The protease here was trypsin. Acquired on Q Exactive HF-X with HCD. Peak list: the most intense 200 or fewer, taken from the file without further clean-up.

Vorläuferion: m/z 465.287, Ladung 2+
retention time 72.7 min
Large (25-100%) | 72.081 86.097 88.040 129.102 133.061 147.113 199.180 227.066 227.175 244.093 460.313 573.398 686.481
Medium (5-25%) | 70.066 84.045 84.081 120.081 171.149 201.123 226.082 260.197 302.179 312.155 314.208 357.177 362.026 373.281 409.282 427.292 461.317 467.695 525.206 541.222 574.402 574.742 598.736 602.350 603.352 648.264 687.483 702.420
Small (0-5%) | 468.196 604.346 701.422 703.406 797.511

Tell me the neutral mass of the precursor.
The m/z less the proton mass (1.00728), all multiplied by 2, is 928.559 Da.

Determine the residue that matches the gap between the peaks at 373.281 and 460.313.
A residue mass of 87.032, that of serine (S), matches the observed gap of 87.032.

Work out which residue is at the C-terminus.
Lysine (K)

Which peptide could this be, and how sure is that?
DQLLSLLK (0.99)

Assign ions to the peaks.
84.045 -> Imm-Q-NH3; 84.081 -> Imm-K-NH3; 86.097 -> Imm-L/I; 88.040 -> a1; 129.102 -> y1-H2O; 147.113 -> y1; 199.180 -> internal LL-CO; 201.123 -> internal LS; 226.082 -> b2-H2O; 227.066 -> b2-NH3; 227.175 -> internal LL; 244.093 -> b2; 260.197 -> y2; 314.208 -> internal LLS; 357.177 -> b3; 373.281 -> y3; 427.292 -> internal LLSL; 460.313 -> y4; 461.317 -> y4 13C; 573.398 -> y5; 574.402 -> y5 13C; 686.481 -> y6; 687.483 -> y6 13C; 797.511 -> y7-NH3

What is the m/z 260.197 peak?
At m/z 260.197: y2, corresponding to the last 2 residues (LK), charge 1+.

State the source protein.
DEP domain-containing protein 7 (Depdc7, Q91WS7), residues 470 to 477.

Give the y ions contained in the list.
y1, y2, y3, y4, y5 and y6.